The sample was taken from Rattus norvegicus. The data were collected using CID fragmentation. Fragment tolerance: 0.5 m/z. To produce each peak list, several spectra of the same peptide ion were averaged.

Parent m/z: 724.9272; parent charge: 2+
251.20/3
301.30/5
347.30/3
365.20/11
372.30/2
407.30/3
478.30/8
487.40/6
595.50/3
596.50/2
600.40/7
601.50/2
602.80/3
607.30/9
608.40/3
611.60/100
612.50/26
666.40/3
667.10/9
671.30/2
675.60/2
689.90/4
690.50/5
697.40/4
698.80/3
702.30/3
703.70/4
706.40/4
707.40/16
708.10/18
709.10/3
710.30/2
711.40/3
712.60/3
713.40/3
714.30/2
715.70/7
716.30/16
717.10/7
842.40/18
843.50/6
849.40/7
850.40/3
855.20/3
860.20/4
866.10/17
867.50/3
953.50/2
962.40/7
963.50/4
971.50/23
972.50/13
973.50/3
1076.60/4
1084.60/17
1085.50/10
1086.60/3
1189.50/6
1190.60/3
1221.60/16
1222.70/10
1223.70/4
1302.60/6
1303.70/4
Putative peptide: VQHLELELNLLK
Certainty: 0.99
PTMs: none
Molecular formula: C66H113N17O19
Matched intensity: 61%
Peak annotations:
ion	m/z
y_10^2+	611.60
y_8	971.50
y_7	842.40
y_9	1084.60
y_10	1221.60
y_8 13C	972.50
b_3	365.20
y_10 13C	1222.70
y_9 13C	1085.50
b_5	607.30
b_4	478.30
b_7	849.40
y_5	600.40
b_8	962.40
b_11	1302.60
y_7 13C	843.50
b_10	1189.50
y_4	487.40
b_11 13C	1303.70
b_9	1076.60
b_8 13C	963.50
b_10 13C	1190.60
b_6-H2O	702.30
b_7 13C	850.40
y_6-H2O	711.40
b_5 13C	608.40
y_5 13C	601.50
y_8-H2O	953.50